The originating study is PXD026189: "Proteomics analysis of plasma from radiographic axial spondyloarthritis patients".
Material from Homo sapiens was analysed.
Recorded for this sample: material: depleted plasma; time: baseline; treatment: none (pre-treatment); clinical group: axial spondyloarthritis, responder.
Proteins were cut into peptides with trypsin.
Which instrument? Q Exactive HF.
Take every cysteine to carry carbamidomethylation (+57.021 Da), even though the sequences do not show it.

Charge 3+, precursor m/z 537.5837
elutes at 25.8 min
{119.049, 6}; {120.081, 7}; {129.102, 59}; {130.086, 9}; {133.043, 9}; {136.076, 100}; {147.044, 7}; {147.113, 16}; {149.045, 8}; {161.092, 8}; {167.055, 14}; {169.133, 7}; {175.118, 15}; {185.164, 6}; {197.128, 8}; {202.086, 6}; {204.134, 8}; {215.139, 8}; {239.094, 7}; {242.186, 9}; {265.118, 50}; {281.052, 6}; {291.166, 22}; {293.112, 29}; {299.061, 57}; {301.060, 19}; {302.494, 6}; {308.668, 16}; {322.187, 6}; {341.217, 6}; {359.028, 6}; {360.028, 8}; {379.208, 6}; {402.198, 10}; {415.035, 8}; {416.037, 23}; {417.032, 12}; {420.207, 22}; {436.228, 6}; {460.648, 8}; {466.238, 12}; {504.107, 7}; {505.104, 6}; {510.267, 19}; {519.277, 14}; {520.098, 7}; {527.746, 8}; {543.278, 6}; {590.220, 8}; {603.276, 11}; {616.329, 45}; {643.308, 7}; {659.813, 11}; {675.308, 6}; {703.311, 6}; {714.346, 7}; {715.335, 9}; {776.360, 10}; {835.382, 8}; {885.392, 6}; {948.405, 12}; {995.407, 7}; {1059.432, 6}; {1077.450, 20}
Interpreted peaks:
147.113,y1
204.134,y2
291.166,y3
420.207,y4
519.277,y5
616.329,y6
308.668,y6++
776.360,y7
948.405,y9
1077.450,y10
603.276,y11++
659.813,y12++
293.112,b2
835.382,b7
995.407,b8
129.102,y1-H2O
130.086,y1-NH3
402.198,y4-H2O
1059.432,y10-H2O
715.335,y13-H2O++
265.118,a2
169.133,int PV-CO
197.128,int PV
242.186,int IK
133.043,imm. C(cam)
136.076,imm. Y
Peptide: YEIKEGDCPVQ[Deamidated]SGK, near certain, 99%
PTMs: deamidation on Q11
Elemental formula: C68H107N17O26S
Mass error: -0.1 ppm
Bond coverage: 11 of 13
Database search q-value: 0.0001